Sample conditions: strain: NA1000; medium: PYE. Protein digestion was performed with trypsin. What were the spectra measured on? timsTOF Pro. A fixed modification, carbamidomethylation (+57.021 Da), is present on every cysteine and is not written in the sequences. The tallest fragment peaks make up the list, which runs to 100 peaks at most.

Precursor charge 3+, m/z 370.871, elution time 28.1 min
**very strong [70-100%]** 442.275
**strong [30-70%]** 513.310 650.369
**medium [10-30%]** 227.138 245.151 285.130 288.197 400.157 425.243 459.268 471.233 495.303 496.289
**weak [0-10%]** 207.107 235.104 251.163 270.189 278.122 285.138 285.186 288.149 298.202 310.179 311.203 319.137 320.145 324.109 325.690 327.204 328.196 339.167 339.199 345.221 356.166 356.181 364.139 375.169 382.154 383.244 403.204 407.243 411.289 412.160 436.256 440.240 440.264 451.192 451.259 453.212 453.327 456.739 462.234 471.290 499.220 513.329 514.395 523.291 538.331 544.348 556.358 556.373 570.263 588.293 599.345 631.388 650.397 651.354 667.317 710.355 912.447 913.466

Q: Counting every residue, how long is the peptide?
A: Number of residues: 10.

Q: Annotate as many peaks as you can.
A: y2+ at 288.197; y3+ at 345.221; y4+ at 442.275; y5+ at 513.310; y6+ at 650.369; y6++ at 325.690; y8+ at 912.447; y8++ at 456.739; y2-H2O+ at 270.189; y3-NH3+ at 328.196; y4-NH3+ at 425.243; y5-NH3+ at 496.289; b8-H2O++ at 403.204; internal APGL at 339.199; internal DFH at 400.157

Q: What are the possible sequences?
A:
1. VVDFHAPGLR - 0.99

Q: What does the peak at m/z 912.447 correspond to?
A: m/z 912.447 is y8+: the last 8 residues (DFHAPGLR), charge 1+.

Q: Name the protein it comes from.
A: Sulfotransferase family protein (CCNA_01156, A0A0H3C5R1), residues 246 to 255.

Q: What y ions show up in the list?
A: y2, y3, y4, y5, y6 and y8.